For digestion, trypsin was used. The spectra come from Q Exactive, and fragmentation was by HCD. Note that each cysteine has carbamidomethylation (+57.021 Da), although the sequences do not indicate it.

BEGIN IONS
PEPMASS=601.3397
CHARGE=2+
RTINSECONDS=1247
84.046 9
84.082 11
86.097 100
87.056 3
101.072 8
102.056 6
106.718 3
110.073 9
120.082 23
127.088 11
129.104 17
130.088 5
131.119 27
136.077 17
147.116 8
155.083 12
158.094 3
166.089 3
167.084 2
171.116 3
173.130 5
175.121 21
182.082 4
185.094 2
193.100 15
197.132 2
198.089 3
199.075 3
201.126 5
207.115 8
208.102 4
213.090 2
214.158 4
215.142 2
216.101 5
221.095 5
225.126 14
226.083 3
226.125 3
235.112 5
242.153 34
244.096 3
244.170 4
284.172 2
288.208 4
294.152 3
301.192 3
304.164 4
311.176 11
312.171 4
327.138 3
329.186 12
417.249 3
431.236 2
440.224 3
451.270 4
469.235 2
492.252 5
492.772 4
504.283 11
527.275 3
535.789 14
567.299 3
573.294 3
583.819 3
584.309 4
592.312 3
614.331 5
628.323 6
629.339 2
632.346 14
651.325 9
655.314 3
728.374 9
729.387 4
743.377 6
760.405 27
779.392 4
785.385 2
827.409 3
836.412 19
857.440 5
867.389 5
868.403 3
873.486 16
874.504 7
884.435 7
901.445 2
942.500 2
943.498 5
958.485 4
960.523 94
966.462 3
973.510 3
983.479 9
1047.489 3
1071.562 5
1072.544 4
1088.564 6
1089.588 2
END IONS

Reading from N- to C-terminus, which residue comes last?
Arginine, written R.

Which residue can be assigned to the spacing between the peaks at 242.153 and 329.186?
The residue matching the gap of 87.033 is serine (S), residue mass 87.032.

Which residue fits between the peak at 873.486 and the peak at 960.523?
Observed 87.037, residue mass 87.032, matched to serine (S).

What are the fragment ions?
mz,ion
175.121,y1 +R
304.164,y2 +E
417.249,y3 +I
504.283,y4 +S
632.346,y5 +Q
760.405,y6 +Q
873.486,y7 +I
960.523,y8 +S
242.153,b2 +IQ
329.186,b3 +S
158.094,y1-NH3
614.331,y5-H2O
743.377,y6-NH3
943.498,y8-NH3
1071.562,y9-NH3
535.789,y9-H2O^2
225.126,b2-NH3
311.176,b3-H2O
214.158,a2
301.192,a3
173.130,SI-CO internal
198.089,QS-H2O internal
201.126,SI internal
216.101,QS internal
84.046,immonium E-H2O
86.097,immonium L/I
101.072,immonium Q
102.056,immonium E

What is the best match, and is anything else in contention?
1) IQSIQQSIER 99%

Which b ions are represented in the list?
b2 and b3.

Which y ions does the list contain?
y1, y2, y3, y4, y5, y6, y7 and y8.